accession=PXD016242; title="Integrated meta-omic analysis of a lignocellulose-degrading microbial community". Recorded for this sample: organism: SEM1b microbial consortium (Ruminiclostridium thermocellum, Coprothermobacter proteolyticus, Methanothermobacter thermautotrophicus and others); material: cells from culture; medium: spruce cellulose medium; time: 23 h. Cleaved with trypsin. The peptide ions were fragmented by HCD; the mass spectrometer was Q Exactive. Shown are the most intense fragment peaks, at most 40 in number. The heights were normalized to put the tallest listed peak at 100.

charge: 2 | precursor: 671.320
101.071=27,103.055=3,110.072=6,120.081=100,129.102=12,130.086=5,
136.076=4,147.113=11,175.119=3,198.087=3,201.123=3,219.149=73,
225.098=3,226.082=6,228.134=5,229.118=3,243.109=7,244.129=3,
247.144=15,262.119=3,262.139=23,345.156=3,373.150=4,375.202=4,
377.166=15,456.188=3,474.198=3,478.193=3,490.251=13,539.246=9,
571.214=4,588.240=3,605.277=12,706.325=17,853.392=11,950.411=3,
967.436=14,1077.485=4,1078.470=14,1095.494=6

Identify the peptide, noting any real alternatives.
#1 FVQNFTDIDDK - confident, 99%

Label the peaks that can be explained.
[(101.071, "Imm-Q"), (120.081, "Imm-F"), (129.102, "y1-H2O+"), (130.086, "y1-NH3+"), (147.113, "y1+"), (201.123, "internal DI-CO"), (219.149, "a2+"), (228.134, "internal VQ"), (229.118, "internal DI"), (243.109, "internal QN"), (244.129, "y2-H2O+"), (247.144, "b2+"), (262.119, "internal NF"), (262.139, "y2+"), (345.156, "y6-NH3++"), (375.202, "b3+"), (377.166, "y3+"), (478.193, "internal NFTD"), (490.251, "y4+"), (539.246, "y9-H2O++"), (605.277, "y5+"), (706.325, "y6+"), (853.392, "y7+"), (950.411, "y8-NH3+"), (967.436, "y8+"), (1077.485, "y9-H2O+"), (1078.470, "y9-NH3+"), (1095.494, "y9+")]

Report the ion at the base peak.
m/z 120.081 is labelled Imm-F, which refers to the immonium ion of phenylalanine.

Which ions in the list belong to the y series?
y1, y2, y3, y4, y5, y6, y7, y8 and y9.

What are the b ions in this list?
b2 and b3.

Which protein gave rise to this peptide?
Cysteine--tRNA ligase (cysS, A3DH43, Acetivibrio thermocellus), residues 62 to 72; the same sequence is also encoded elsewhere (other genes: 2).